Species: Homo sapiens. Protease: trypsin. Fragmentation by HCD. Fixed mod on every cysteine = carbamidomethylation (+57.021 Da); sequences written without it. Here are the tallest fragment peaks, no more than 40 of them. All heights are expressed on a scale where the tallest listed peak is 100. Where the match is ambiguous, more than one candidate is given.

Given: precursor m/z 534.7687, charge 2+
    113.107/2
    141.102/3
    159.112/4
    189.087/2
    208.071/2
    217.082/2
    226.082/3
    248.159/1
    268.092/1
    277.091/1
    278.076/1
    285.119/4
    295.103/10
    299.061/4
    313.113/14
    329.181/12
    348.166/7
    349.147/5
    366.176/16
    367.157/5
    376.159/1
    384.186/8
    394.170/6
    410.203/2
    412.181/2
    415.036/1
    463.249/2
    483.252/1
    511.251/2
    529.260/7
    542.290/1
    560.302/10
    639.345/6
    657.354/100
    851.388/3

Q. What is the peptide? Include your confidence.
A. (pyro)-QNSVPPSQTK
Probability: 0.99

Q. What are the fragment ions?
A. 208.071: b_2-H2O, 226.082: b_2, 248.159: y_2, 285.119: a_3, 295.103: b_3-H2O, 313.113: b_3, 329.181: y_6++, 384.186: a_4, 394.170: b_4-H2O, 410.203: internal PPSQ, 412.181: b_4, 463.249: y_4, 511.251: internal PPSQT, 542.290: y_5-H2O, 560.302: y_5, 639.345: y_6-H2O, 657.354: y_6

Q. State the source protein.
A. Protein LYRIC (MTDH, Q86UE4), residues 552 to 561.

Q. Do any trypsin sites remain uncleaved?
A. Zero.

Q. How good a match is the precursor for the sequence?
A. The error is -1.8 ppm relative to the theoretical m/z of 534.7696.